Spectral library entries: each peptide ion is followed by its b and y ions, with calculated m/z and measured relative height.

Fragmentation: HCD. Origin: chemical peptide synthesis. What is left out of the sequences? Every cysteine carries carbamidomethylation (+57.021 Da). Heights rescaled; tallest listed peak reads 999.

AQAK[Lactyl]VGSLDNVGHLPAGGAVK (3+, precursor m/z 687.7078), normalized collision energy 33
147.11: 187 <y1>
200.10: 800 <b2>
216.13: 13 <y5++>
246.18: 109 <y2>
271.14: 270 <b3>
300.18: 11 <y7++>
317.22: 36 <y3>
374.24: 35 <y4>
425.25: 51 <y9++>
431.26: 104 <y5>
453.76: 44 <y10++>
471.26: 203 <b4>
502.30: 37 <y6>
503.30: 33 <y11++>
560.32: 88 <y12++>
570.32: 38 <b5>
599.35: 999 <y7>
617.83: 75 <y13++>
674.37: 79 <y14++>
712.44: 311 <y8>
714.38: 11 <b7>
717.89: 97 <y15++>
746.40: 662 <y16++>
795.93: 519 <y17++>
849.49: 157 <y9>
895.99: 122 <y18++>
906.52: 560 <y10>
931.51: 265 <y19++>
1005.58: 104 <y11>
1119.63: 108 <y12>
1234.65: 156 <y13>
1347.74: 52 <y14>
1434.77: 34 <y15>
1491.79: 147 <y16>
1590.86: 54 <y17>

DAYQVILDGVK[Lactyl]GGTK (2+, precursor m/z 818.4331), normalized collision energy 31
147.11: 157 <y1>
187.07: 170 <b2>
248.16: 86 <y2>
305.18: 66 <y3>
350.13: 542 <b3>
362.20: 480 <y4>
417.22: 22 <y8++>
473.76: 4 <y9++>
478.19: 545 <b4>
530.31: 8 <y10++>
562.32: 430 <y5>
577.26: 500 <b5>
661.39: 112 <y6>
666.35: 2 <b12++>
690.35: 116 <b6>
718.41: 518 <y7>
725.40: 2 <y13++>
803.43: 25 <b7>
833.44: 634 <y8>
946.52: 908 <y9>
1059.60: 999 <y10>
1074.55: 21 <b10>
1158.67: 511 <y11>
1274.66: 9 <b11>
1286.73: 62 <y12>

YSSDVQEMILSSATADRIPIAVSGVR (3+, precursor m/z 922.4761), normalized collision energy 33
175.12: 167 <y1>
251.10: 204 <b2>
331.21: 11 <y3>
338.13: 15 <b3>
399.75: 10 <y8++>
418.24: 29 <y4>
453.16: 225 <b4>
517.31: 18 <y5>
534.34: 246 <y10++>
552.23: 61 <b5>
588.35: 21 <y6>
591.85: 20 <y11++>
627.37: 12 <y12++>
677.89: 30 <y13++>
680.29: 19 <b6>
713.41: 40 <y14++>
756.93: 132 <y15++>
798.48: 159 <y8>
800.44: 371 <y16++>
809.33: 22 <b7>
856.99: 626 <y17++>
911.57: 47 <y9>
913.53: 493 <y18++>
940.37: 15 <b8>
979.05: 695 <y19++>
1043.57: 784 <y20++>
1053.46: 14 <b9>
1067.67: 67 <y10>
1107.60: 999 <y21++>
1157.13: 266 <y22++>
1214.65: 174 <y23++>
1258.16: 261 <y24++>
1301.68: 126 <y25++>

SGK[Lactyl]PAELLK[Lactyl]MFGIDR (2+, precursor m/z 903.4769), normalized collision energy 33
145.06: 110 <b2>
175.12: 226 <y1>
290.15: 56 <y2>
345.18: 546 <b3>
403.23: 27 <y3>
460.25: 125 <y4>
513.27: 20 <b5>
526.28: 16 <y8++>
607.32: 165 <y5>
642.31: 15 <b6>
731.39: 80 <y12++>
738.36: 261 <y6>
755.39: 16 <b7>
868.48: 19 <b8>
938.48: 313 <y7>
1051.56: 304 <y8>
1164.64: 300 <y9>
1293.69: 190 <y10>
1364.72: 148 <y11>
1461.78: 999 <y12>

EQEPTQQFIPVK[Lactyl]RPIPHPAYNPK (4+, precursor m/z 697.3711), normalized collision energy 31
147.11: 83 <y1>
244.17: 179 <y2>
258.11: 356 <b2>
345.18: 227 <y6++>
358.21: 94 <y3>
387.15: 202 <b3>
462.24: 28 <y8++>
484.20: 2 <b4>
530.30: 82 <y13+++>
562.65: 380 <y14+++>
592.31: 55 <y5>
600.35: 121 <y15+++>
649.37: 30 <y16+++>
689.36: 400 <y6>
713.31: 86 <b6>
734.74: 28 <y18+++>
745.42: 6 <y12++>
768.43: 22 <y19+++>
794.95: 23 <y13++>
800.78: 94 <y20+++>
826.42: 19 <y7>
827.43: 18 <b13++>
841.37: 53 <b7>
843.48: 999 <y14++>
886.48: 28 <y22+++>
900.02: 167 <y15++>
923.47: 43 <y8>
973.55: 208 <y16++>
1037.58: 124 <y17++>
1049.56: 26 <b17++>
1101.61: 69 <y18++>
1152.14: 16 <y19++>
1588.90: 2 <y13>

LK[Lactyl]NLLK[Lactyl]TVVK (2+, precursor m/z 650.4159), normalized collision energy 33
147.11: 321 <y1>
246.18: 102 <y2>
314.21: 497 <b2>
345.25: 50 <y3>
428.25: 333 <b3>
446.30: 212 <y4>
541.33: 174 <b4>
593.87: 55 <y9++>
646.41: 294 <y5>
759.50: 368 <y6>
854.53: 21 <b6>
872.58: 261 <y7>
986.62: 999 <y8>
1186.74: 62 <y9>

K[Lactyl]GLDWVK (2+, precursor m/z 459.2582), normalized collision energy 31
147.11: 884 <y1>
246.18: 276 <y2>
258.14: 344 <b2>
274.15: 2 <y4++>
336.67: 5 <b5++>
359.20: 4 <y6++>
371.23: 246 <b3>
432.26: 291 <y3>
486.26: 520 <b4>
547.29: 192 <y4>
660.37: 296 <y5>
672.34: 99 <b5>
717.39: 999 <y6>
771.40: 50 <b6>

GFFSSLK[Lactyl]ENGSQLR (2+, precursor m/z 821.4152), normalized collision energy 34
175.12: 290 <y1>
205.10: 205 <b2>
288.20: 335 <y2>
352.17: 107 <b3>
416.26: 75 <y3>
439.20: 50 <b4>
502.26: 36 <y8++>
503.29: 71 <y4>
526.23: 15 <b5>
560.32: 230 <y5>
639.31: 21 <b6>
674.36: 488 <y6>
719.37: 13 <y12++>
803.40: 833 <y7>
1003.52: 999 <y8>
1116.60: 422 <y9>
1203.63: 491 <y10>
1290.66: 556 <y11>
1437.73: 106 <y12>

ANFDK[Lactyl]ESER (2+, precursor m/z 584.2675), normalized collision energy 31
175.12: 343 <y1>
186.09: 999 <b2>
304.16: 113 <y2>
333.16: 61 <b3>
360.68: 66 <y5++>
391.19: 489 <y3>
418.19: 49 <y6++>
448.18: 62 <b4>
491.73: 226 <y7++>
497.21: 20 <b8++>
520.24: 544 <y4>
648.30: 22 <b5>
720.35: 824 <y5>
777.34: 28 <b6>
835.38: 971 <y6>
982.45: 931 <y7>
993.42: 49 <b8>
1096.49: 38 <y8>

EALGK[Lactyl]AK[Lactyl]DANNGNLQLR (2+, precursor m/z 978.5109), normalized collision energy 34
175.12: 378 <y1>
201.09: 282 <b2>
288.20: 222 <y2>
314.17: 72 <b3>
416.26: 268 <y3>
529.35: 139 <y4>
571.31: 87 <b5>
643.39: 70 <y5>
700.41: 309 <y6>
814.45: 257 <y7>
842.46: 66 <b7>
928.50: 365 <y8>
957.49: 59 <b8>
999.53: 743 <y9>
1114.56: 944 <y10>
1314.68: 725 <y11>
1385.71: 999 <y12>
1585.83: 70 <y13>
1642.85: 184 <y14>

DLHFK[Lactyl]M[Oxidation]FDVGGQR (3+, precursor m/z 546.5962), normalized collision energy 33
175.12: 182 <y1>
229.12: 25 <b2>
258.65: 19 <y5++>
303.18: 20 <y2>
316.16: 15 <y6++>
357.18: 172 <b5++>
360.20: 135 <y3>
366.18: 252 <b3>
417.22: 999 <y4>
430.70: 183 <b6++>
504.24: 9 <b7++>
513.25: 126 <b4>
516.29: 639 <y5>
561.75: 13 <b8++>
631.32: 337 <y6>
705.34: 10 <y11++>
713.36: 366 <b5>
778.38: 188 <y7>
860.40: 256 <b6>
925.42: 9 <y8>
1007.47: 45 <b7>
1122.49: 130 <b8>

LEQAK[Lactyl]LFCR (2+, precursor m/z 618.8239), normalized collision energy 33
175.12: 916 <y1>
243.13: 999 <b2>
371.19: 594 <b3>
442.23: 230 <b4>
595.30: 191 <y4>
642.35: 78 <b5>
755.43: 40 <b6>
994.51: 42 <y7>

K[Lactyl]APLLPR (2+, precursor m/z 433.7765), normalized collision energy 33
175.12: 88 <y1>
272.16: 41 <b2>
272.17: 105 <y2>
298.19: 190 <b5++>
298.20: 190 <y5++>
333.72: 3 <y6++>
369.21: 10 <b3>
385.26: 152 <y3>
498.34: 145 <y4>
595.38: 999 <b5>
595.39: 999 <y5>
666.43: 119 <y6>

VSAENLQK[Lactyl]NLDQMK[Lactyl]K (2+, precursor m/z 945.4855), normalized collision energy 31
147.11: 560 <y1>
187.11: 246 <b2>
258.14: 184 <b3>
347.23: 727 <y2>
387.19: 185 <b4>
478.27: 508 <y3>
501.23: 236 <b5>
574.80: 30 <y8++>
585.31: 22 <b10++>
606.33: 391 <y4>
614.31: 303 <b6>
638.83: 16 <y9++>
695.37: 10 <y10++>
721.35: 486 <y5>
742.37: 96 <b7>
816.92: 16 <y12++>
834.44: 428 <y6>
852.44: 6 <y13++>
942.49: 126 <b8>
948.48: 999 <y7>
1148.60: 859 <y8>
1169.62: 24 <b10>
1276.66: 559 <y9>
1284.64: 14 <b11>
1389.74: 405 <y10>
1503.78: 221 <y11>
1543.74: 5 <b13>
1632.83: 34 <y12>
1703.86: 20 <y13>